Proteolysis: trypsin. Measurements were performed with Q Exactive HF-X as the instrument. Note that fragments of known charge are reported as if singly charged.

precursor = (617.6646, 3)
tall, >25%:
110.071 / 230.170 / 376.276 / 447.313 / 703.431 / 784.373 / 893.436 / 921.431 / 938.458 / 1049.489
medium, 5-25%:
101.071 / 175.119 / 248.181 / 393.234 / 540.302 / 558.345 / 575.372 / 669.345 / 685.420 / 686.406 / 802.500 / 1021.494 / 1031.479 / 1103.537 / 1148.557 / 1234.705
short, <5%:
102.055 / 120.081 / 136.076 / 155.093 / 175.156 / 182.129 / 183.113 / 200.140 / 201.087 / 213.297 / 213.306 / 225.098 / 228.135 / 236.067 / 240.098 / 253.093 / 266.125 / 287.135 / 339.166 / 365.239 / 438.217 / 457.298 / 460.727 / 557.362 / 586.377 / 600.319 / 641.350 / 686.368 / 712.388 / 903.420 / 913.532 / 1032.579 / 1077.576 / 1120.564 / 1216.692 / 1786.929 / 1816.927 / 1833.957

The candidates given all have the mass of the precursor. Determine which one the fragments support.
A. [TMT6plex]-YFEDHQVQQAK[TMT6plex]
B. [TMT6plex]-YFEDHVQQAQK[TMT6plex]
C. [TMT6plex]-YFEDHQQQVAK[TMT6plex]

Choice A, [TMT6plex]-YFEDHQVQQAK[TMT6plex]. b and y ion matches: 12 for A, 9 for B and 9 for C.

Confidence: near certain, 99%
Marked peaks:
101.071,imm. Q
102.055,imm. E
110.071,imm. H
120.081,imm. F
136.076,imm. Y
200.140,QV-CO internal
225.098,DH-CO internal
228.135,QV internal
230.170,cleaved tag
253.093,DH internal
266.125,HQ internal
365.239,a1
376.276,y1
393.234,b1
447.313,y2
540.302,b2
557.362,y3-H2O
558.345,y3-NH3
575.372,y3
641.350,a3
669.345,b3
685.420,y4-H2O
686.406,y4-NH3
703.431,y4
784.373,b4
802.500,y5
893.436,a5
903.420,b5-H2O
913.532,y6-NH3
921.431,b5
1021.494,a6
1031.479,b6-H2O
1049.489,b6
1120.564,a7
1148.557,b7